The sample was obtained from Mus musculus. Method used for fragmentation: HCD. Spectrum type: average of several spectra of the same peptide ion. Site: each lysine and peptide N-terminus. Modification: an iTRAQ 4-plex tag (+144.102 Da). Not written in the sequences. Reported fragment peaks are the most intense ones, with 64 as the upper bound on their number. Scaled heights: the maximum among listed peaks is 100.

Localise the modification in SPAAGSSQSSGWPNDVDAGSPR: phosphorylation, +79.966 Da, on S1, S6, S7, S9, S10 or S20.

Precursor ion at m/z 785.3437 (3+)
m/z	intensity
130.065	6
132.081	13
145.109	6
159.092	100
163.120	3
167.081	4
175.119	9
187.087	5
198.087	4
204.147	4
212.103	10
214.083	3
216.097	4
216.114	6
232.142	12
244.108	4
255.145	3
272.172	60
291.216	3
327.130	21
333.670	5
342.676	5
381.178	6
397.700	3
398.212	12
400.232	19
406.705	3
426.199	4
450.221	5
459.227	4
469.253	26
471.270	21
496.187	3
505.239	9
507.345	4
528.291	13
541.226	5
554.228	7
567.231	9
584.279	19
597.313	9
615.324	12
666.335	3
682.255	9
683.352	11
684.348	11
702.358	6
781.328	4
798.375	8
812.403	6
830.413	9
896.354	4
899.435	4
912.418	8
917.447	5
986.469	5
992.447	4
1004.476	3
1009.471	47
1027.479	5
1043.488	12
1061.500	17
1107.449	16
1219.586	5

The site is S20: SPAAGSSQSSGWPNDVDAGS[Phospho]PR. Take y6 at 682.255, b11 at 1061.500 and y10 at 1107.449: this evidence fits S20 and not S10. The site that agrees with y6 at 682.255, b11 at 1061.500 and y10 at 1107.449 is S20 and not S9. The signal assigned to b8 at 830.413, b11 at 1061.500 and y10 at 1107.449 is compatible with S20 and not with S7.

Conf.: 99%
Fragment assignments:
imm W 159.09
y2 272.17
y10-H3PO4 1009.47
y5-H3PO4 469.25
int(PND) 327.13
b4 471.27
y6-H3PO4 584.28
b3 400.23
b11 1061.50
y10 1107.45
b5 528.29
b1 232.14
y4-H3PO4 398.21
b11-H2O 1043.49
b6 615.32
b7-H2O 684.35
y7-H3PO4 683.35
int(PN) 212.10
b8 830.41
b6-H2O 597.31
y10-H3PO4(2+) 505.24
y1 175.12
y6 682.26
y5 567.23
y8-H3PO4 798.38
y9-H3PO4 912.42
y10(2+) 554.23
whole tag 145.11
b7 702.36
b8-H2O 812.40
int(GW-CO) 216.11
int(PNDVD) 541.23
b10-H2O 986.47
b9 917.45
int(PNDV) 426.20
b9-H2O 899.44
y7 781.33
int(GW) 244.11
int(SQ) 216.10
y8 896.35
int(SQ-H2O) 198.09
a1 204.15
y2-NH3 255.15
b10 1004.48